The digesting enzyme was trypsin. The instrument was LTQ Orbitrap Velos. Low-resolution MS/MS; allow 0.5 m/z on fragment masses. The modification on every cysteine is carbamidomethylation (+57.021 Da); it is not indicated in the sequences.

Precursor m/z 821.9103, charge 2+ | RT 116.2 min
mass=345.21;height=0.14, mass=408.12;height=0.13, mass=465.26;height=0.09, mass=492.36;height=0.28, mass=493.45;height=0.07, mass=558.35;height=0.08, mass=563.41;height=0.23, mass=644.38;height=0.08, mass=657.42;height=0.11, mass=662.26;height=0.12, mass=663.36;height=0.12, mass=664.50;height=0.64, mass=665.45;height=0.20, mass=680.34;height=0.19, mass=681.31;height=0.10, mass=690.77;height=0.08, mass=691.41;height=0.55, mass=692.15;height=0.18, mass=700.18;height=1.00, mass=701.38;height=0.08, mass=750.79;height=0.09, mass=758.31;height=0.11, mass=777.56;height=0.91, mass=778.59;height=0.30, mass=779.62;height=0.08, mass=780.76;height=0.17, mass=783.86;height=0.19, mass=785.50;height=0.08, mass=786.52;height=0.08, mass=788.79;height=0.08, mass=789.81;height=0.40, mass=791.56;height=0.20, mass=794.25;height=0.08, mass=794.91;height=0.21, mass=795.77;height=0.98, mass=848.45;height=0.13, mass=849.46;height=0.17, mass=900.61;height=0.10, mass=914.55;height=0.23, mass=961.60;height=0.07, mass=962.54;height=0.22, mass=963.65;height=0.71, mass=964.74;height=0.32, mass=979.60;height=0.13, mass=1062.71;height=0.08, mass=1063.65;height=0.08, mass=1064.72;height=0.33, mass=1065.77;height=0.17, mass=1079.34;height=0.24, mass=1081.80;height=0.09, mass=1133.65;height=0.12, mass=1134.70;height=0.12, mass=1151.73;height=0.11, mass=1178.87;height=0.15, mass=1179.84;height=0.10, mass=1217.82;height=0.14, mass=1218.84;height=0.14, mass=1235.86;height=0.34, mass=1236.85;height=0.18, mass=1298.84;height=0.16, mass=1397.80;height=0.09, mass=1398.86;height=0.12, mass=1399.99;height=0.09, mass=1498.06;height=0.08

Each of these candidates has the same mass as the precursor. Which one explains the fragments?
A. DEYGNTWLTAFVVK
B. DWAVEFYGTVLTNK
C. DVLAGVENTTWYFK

A fits best. Matching b and y ions: 18 for A, 0 for B and 0 for C.

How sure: almost certain
Peak identities:
y3 345.21
b3 408.12
b4 465.26
y4 492.36
y4+i 493.45
y5 563.41
b6-H2O 662.26
y6 664.50
y6+i 665.45
b6 680.34
b6+i 681.31
y12²⁺ 700.18
y7 777.56
y7+i 778.59
b7-H2O 848.45
b7-NH3 849.46
b8-H2O 961.60
b8-NH3 962.54
y8 963.65
y8+i 964.74
b8 979.60
b9-H2O 1062.71
b9-NH3 1063.65
y9 1064.72
y9+i 1065.77
b10-H2O 1133.65
y10 1178.87
y10+i 1179.84
y11 1235.86
y11+i 1236.85
b12 1397.80
y12 1398.86
y12+i 1399.99